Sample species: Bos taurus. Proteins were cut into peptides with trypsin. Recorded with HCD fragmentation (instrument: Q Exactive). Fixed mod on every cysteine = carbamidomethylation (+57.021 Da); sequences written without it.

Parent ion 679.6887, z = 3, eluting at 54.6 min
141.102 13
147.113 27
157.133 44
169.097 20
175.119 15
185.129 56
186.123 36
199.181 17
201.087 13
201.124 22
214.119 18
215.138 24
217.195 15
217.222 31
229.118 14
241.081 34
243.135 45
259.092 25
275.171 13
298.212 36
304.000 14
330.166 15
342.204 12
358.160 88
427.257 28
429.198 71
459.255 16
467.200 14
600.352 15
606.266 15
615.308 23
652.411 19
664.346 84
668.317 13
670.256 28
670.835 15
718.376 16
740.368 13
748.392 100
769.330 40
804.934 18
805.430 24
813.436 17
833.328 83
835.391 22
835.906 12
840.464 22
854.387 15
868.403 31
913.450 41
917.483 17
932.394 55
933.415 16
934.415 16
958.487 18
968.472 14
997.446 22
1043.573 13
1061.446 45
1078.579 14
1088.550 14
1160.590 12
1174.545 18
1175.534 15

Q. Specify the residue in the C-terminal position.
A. Lysine, written K.

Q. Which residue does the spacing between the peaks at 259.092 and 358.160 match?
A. Observed difference: 99.068. Matching residue: valine (V). Residue mass: 99.068.

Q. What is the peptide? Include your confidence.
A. [+42.0106]-SEVALPAPAASTSPEKPSAGK
Estimated confidence: 99%

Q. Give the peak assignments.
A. 147.113 [y1]; 186.123 [y2-H2O]; 241.081 [b2-H2O]; 259.092 [b2]; 275.171 [y3]; 330.166 [a3]; 358.160 [b3]; 429.198 [b4]; 459.255 [y5]; 664.346 [y14++]; 748.392 [y16++]; 804.934 [y17++]; 805.430 [y17++ isotope]; 1088.550 [y11]
Probable co-eluting peptide: ALLEVYNM[+15.9949]M[+15.9949]SR, 2+, precursor 679.83. Ions: 175.119 [y1]; 185.129 [b2]; 298.212 [b3]; 427.257 [b4]; 833.328 [y6]; 932.394 [y7]